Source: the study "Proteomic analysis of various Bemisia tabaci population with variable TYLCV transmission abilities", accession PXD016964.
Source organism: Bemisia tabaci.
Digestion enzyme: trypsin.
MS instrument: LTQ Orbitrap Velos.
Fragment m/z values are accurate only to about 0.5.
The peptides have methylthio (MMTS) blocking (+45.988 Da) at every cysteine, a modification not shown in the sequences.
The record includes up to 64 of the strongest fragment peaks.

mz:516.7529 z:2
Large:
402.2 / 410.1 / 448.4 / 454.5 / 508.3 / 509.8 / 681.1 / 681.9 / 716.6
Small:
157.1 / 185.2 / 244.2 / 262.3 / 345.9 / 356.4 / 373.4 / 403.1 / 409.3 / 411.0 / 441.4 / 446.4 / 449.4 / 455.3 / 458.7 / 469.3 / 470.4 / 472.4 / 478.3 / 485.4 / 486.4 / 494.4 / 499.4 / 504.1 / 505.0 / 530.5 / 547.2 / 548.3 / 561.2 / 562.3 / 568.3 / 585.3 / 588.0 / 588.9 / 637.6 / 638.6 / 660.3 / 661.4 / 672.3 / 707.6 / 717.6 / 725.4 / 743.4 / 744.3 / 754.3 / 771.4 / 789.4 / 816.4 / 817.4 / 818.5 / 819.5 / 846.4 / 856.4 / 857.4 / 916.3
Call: WGELVGEDK
How sure: very strong
Modified residues: none
Elemental formula: C46H69N11O16
Mass error: -1.1 ppm
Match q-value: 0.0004
Protein's organism: Bemisia tabaci
Measured neutral mass: 1031.491 Da
Order not shown by the fragments: G6-E7, D8-K9
Identified fragments:
y(4): 448.4
a(7): 743.4
y(5): 547.2
y(6): 660.3
y(8): 846.4
y(4) 13C: 449.4
y(7): 789.4
b(4): 486.4
y(2): 262.3
b(5): 585.3
y(6) 13C: 661.4
y(5) 13C: 548.3